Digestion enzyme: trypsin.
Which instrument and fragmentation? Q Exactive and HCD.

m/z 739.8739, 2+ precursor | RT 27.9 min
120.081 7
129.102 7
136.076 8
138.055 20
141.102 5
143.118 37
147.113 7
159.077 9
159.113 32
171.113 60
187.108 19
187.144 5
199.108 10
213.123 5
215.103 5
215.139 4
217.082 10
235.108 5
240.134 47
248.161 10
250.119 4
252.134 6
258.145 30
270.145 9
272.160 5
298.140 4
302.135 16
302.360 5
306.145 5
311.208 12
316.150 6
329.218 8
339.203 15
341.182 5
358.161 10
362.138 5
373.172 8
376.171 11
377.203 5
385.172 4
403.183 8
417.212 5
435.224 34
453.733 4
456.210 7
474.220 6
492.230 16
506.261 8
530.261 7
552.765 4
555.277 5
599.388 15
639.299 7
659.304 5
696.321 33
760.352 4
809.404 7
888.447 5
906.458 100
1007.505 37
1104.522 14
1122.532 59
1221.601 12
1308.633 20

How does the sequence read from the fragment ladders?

Given a precursor m/z of 739.8739 and a charge of 2+, the neutral mass equals 1477.733 Da.

The y-ion series, read from the C-terminus, with a start of 19.018 (water plus a proton):
y1 147.113: +128.095 = K
y2 248.161: +101.048 = T
y3 377.203: +129.042 = E
y4 492.230: +115.027 = D
y5 639.299: +147.069 = F
y6 696.321: +57.022 = G
y7 809.404: +113.083 = L/I
y8 906.458: +97.054 = P
y9 1007.505: +101.047 = T
y10 1122.532: +115.027 = D
y11 1221.601: +99.069 = V
y12 1308.633: +87.032 = S
Remainder from the last y ion to MH+: 170.11 = tentatively A + V, or G + L/I, order unknown

b ions, from the N-terminus, starting at a proton (1.007):
b2 171.113: +170.106 = tentatively A + V, or G + L/I, order unknown
b3 258.145: +87.032 = S

Partial sequence: <170.106>SVDTPLGFDETK. Read L as L or I.

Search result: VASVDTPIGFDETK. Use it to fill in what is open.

170.106 = VA (calculated 170.106)
Its calculated mass is 1477.730 Da, and the precursor gives 1477.733.

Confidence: 99%
Ions assigned:
906.458 → y8
171.113 → b2
1122.532 → y10
240.134 → b3-H2O
1007.505 → y9
143.118 → a2
696.321 → y6
159.113 → internal SV-CO
258.145 → b3
1308.633 → y12
187.108 → internal SV
492.230 → y4
302.135 → internal SVD
339.203 → b4-H2O
1104.522 → y10-H2O
1221.601 → y11
217.082 → internal DT
199.108 → internal TP
248.161 → y2
159.077 → internal AS
373.172 → internal ASVD
403.183 → internal SVDT
530.261 → internal PIGFD
129.102 → y1-H2O
639.299 → y5
809.404 → y7
147.113 → y1
120.081 → imm(F)
316.150 → internal VDT
474.220 → y4-H2O
888.447 → y8-H2O
555.277 → b6-H2O
659.304 → internal PIGFDE
215.103 → internal VD
377.203 → y3
453.733 → y8²⁺
298.140 → internal VDT-H2O
552.765 → y10-H2O²⁺